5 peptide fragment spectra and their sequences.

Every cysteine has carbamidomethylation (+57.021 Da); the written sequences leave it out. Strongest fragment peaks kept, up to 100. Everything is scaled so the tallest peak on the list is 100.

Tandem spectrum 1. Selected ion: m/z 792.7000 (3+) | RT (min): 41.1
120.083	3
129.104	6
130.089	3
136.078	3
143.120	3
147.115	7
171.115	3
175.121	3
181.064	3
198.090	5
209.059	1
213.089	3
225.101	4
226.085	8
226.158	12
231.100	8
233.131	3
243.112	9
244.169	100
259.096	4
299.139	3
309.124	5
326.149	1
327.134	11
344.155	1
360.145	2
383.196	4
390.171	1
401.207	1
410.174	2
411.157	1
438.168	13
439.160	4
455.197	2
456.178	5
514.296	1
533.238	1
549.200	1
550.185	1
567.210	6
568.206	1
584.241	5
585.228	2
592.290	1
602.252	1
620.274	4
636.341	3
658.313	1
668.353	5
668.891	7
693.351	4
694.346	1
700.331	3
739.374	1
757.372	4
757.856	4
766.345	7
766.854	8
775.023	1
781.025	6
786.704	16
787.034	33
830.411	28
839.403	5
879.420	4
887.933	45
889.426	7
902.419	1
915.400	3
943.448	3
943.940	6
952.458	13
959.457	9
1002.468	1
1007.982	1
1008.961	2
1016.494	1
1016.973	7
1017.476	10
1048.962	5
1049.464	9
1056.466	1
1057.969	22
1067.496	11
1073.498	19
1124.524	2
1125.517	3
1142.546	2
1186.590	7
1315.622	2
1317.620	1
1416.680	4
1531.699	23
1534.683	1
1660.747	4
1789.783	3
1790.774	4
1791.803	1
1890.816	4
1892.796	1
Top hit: QNTEEPYENIRNEGQNTDPK
Estimated confidence: 0.99
Monoisotopic mass: 2375.0626 Da
Peak labels: 147.115 y_1, 244.169 y_2, 1002.468 y_9, 636.341 y_11^2, 693.351 y_12^2, 839.403 y_14^2, 887.933 y_15^2, 952.458 y_16^2, 1016.973 y_17^2, 1067.496 y_18^2, 1124.524 y_19^2, 243.112 b_2, 344.155 b_3, 602.252 b_5, 129.104 y_1-18, 130.089 y_1-17, 226.158 y_2-18, 1660.747 y_14-17, 830.411 y_14-18^2, 879.420 y_15-17^2, 943.448 y_16-18^2, 943.940 y_16-17^2, 1007.982 y_17-18^2, 225.101 b_2-18, 226.085 b_2-17, 326.149 b_3-18, 327.134 b_3-17, 455.197 b_4-18, 456.178 b_4-17, 584.241 b_5-18, 585.228 b_5-17, 1057.969 b_18-18^2, 786.704 prec-18^3, 787.034 prec-17^3, 213.089 internal DP, 231.100 internal TE, 259.096 internal EE, 360.145 internal TEE, 390.171 internal EPY, 136.078 Y immonium, 1017.476 y_17^2 13C

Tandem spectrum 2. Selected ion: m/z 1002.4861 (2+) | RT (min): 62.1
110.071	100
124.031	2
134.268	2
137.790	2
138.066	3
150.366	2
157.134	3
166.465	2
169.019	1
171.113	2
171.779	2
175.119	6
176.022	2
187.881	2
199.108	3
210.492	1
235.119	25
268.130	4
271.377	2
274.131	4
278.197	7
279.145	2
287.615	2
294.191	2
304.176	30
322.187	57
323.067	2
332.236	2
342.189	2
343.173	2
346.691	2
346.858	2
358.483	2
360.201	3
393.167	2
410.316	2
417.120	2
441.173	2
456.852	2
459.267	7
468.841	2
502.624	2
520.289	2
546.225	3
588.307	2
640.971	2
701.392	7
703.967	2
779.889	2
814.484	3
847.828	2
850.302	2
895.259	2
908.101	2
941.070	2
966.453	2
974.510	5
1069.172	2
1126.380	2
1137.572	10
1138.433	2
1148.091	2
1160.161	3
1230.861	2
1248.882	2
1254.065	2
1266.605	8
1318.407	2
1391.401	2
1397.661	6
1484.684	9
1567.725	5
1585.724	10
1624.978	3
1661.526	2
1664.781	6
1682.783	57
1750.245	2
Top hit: ALHPTSMEYCIIEVNAR
Estimated confidence: 0.99
Monoisotopic mass: 2002.9605 Da
Peak labels: 175.119 y_1, 360.201 y_3, 459.267 y_4, 588.307 y_5, 701.392 y_6, 814.484 y_7, 974.510 y_8, 1137.572 y_9, 1266.605 y_10, 1397.661 y_11, 1484.684 y_12, 1585.724 y_13, 1682.783 y_14, 322.187 b_3, 520.289 b_5, 342.189 y_3-18, 343.173 y_3-17, 1567.725 y_13-18, 1664.781 y_14-18, 304.176 b_3-18, 157.134 a_2, 294.191 a_3, 171.113 internal PT-28, 199.108 internal PT, 235.119 internal HP, 546.225 internal PTSME, 110.071 H immonium

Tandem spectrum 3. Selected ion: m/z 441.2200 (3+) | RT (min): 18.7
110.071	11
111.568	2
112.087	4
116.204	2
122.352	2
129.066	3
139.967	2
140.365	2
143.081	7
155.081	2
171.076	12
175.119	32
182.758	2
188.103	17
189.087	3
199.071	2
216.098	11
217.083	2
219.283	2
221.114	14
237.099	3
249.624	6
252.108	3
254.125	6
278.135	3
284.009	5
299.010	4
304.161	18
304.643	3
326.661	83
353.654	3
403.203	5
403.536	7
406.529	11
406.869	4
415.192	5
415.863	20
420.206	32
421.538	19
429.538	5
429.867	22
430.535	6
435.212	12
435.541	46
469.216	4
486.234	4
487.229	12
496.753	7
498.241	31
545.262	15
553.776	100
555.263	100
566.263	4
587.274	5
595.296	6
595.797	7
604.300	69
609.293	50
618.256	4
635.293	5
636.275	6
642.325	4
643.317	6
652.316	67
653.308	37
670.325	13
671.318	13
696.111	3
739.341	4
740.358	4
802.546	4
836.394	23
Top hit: NTNRPSPGGHER
Estimated confidence: 0.90
Monoisotopic mass: 1320.6283 Da
Peak labels: 175.119 y_1, 304.161 y_2, 221.114 y_3^2, 498.241 y_4, 249.624 y_4^2, 555.263 y_5, 278.135 y_5^2, 652.316 y_6, 326.661 y_6^2, 739.341 y_7, 836.394 y_8, 496.753 y_9^2, 553.776 y_10^2, 604.300 y_11^2, 403.203 y_11^3, 216.098 b_2, 670.325 b_6, 635.293 y_6-17, 545.262 y_10-17^2, 595.296 y_11-18^2, 199.071 b_2-17, 469.216 b_4-17, 566.263 b_5-17, 188.103 a_2, 435.212 prec-18^3, 435.541 prec-17^3, 155.081 internal PG, 252.108 internal GGH, 110.071 H immonium, 112.087 R-17 immonium, 403.536 y_11^3 13C, 595.797 y_11-18^2 13C

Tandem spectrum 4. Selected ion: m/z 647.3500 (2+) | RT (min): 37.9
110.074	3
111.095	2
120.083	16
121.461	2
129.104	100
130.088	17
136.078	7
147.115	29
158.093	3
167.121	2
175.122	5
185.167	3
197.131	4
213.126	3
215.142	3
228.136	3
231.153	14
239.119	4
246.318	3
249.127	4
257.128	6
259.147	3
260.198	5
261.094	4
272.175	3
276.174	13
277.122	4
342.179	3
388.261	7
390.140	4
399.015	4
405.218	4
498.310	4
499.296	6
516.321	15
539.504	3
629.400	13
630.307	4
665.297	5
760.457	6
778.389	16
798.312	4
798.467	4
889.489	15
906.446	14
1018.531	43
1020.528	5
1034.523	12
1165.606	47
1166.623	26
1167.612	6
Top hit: KFEEMIQQIK
Estimated confidence: 0.99
Monoisotopic mass: 1292.6799 Da
Peak labels: 147.115 y_1, 260.198 y_2, 388.261 y_3, 516.321 y_4, 629.400 y_5, 760.457 y_6, 889.489 y_7, 1018.531 y_8, 1165.606 y_9, 276.174 b_2, 405.218 b_3, 665.297 b_5, 778.389 b_6, 906.446 b_7, 1034.523 b_8, 129.104 y_1-18, 130.088 y_1-17, 498.310 y_4-18, 499.296 y_4-17, 259.147 b_2-17, 249.127 internal FE-28, 257.128 internal QQ, 261.094 internal EM, 277.122 internal FE, 390.140 internal EEM, 120.083 F immonium

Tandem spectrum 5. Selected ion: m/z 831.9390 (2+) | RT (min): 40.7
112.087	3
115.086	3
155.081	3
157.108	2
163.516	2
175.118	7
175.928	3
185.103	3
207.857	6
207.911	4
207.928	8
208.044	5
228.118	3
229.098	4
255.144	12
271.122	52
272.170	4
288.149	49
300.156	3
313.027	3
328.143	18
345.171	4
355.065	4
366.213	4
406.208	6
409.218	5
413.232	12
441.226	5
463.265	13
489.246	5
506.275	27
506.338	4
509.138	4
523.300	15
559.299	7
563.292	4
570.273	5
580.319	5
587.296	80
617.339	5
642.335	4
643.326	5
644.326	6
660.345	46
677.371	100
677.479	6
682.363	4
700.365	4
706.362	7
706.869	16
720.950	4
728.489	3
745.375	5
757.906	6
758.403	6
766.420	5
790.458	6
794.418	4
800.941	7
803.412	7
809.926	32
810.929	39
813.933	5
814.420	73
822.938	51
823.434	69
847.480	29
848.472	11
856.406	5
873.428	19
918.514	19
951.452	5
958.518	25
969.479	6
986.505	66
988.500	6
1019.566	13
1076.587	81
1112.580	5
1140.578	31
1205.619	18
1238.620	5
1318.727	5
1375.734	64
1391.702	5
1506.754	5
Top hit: MRGLEGTAGLPGPPGPR
Estimated confidence: 0.99
Monoisotopic mass: 1661.8672 Da
Peak labels: 175.118 y_1, 272.170 y_2, 523.300 y_5, 580.319 y_6, 677.371 y_7, 790.458 y_8, 847.480 y_9, 918.514 y_10, 1019.566 y_11, 1076.587 y_12, 1205.619 y_13, 1318.727 y_14, 1375.734 y_15, 766.420 y_16^2, 288.149 b_2, 345.171 b_3, 587.296 b_5, 644.326 b_6, 745.375 b_7, 873.428 b_9, 986.505 b_10, 1140.578 b_12, 1391.702 b_15, 157.108 y_1-18, 255.144 y_2-17, 409.218 y_4-17, 506.275 y_5-17, 563.292 y_6-17, 660.345 y_7-17, 757.906 y_16-17^2, 271.122 b_2-17, 328.143 b_3-17, 441.226 b_4-17, 570.273 b_5-17, 856.406 b_9-17, 969.479 b_10-17, 559.299 a_5, 958.518 a_10, 1112.580 a_12, 822.938 prec-18^2, 823.434 prec-17^2, 155.081 internal PG, 300.156 internal GLE, 406.208 internal PGPPG, 112.087 R-17 immonium, 758.403 y_16-17^2 13C

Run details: Sample: Homo sapiens. Fragmentation mode: HCD.